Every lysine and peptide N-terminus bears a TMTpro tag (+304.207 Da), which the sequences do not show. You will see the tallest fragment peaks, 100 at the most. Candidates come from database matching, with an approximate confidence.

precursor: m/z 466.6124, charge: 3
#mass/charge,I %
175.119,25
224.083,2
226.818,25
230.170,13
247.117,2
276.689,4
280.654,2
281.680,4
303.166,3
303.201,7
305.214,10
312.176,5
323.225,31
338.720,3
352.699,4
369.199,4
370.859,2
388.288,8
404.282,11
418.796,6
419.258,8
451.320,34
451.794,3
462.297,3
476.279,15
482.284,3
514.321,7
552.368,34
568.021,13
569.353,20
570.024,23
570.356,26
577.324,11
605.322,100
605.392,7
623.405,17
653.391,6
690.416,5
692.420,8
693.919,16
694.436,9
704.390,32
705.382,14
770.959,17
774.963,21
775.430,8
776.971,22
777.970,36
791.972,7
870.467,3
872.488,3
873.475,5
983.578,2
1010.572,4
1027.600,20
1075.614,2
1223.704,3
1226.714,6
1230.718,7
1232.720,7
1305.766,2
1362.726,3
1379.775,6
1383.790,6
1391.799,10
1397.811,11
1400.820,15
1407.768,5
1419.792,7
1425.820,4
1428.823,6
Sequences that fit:
1. NGEVAATK 99%
Modified residues: only the fixed ones; Calculated mass: 1396.8171 Da; Precursor mass error: -1.3 ppm; Intensity explained: 36%; Backbone bonds with an ion: 7 of 7; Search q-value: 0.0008; Observed mass: 1396.815 Da
Peak labels: y2^2+ 276.689, y3-H2O^2+ 303.201, whole tag 305.214, y4-H2O^2+ 338.720, b1 419.258, y1 451.320, b2 476.279, y2 552.368, a3 577.324, b3 605.322, y3-H2O 605.392, y3 623.405, y4 694.436, b4 704.390, b5 775.430

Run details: Digestion of the proteins employed trypsin. Recorded on Orbitrap Fusion Lumos.